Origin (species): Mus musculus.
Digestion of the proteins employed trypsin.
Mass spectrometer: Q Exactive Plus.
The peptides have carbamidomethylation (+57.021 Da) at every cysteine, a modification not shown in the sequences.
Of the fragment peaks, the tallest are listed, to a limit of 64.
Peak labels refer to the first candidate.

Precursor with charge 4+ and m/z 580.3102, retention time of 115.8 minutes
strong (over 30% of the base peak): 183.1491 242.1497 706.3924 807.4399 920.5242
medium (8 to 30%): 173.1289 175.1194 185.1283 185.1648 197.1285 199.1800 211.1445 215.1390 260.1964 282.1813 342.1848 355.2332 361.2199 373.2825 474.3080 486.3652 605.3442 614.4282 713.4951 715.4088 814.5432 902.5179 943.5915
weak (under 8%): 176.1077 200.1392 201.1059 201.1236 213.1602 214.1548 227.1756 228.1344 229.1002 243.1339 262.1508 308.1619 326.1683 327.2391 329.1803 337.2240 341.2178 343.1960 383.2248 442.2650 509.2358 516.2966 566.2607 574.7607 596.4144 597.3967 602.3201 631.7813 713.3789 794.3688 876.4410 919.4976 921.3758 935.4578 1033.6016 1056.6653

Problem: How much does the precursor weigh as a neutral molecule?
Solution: That works out to 2317.212 Da: (m/z − 1.00728) × 4.

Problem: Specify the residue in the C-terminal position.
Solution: Lysine, symbol K.

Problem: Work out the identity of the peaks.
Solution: y2 = 260.1964, y3 = 373.2825, y4 = 486.3652, y5 = 614.4282, y6 = 713.4951, y7 = 814.5432, y8 = 943.5915, y9 = 1056.6653, y16^3 = 602.3201, b2 = 229.1002, b3 = 342.1848, b11^2 = 574.7607, b12^2 = 631.7813, y5-NH3 = 597.3967, b15-H2O^2 = 794.3688, a2 = 201.1059

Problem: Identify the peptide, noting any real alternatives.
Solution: MPLATSTDHGHNLQ[Deamidated]TVQLLIK (prob. 98%)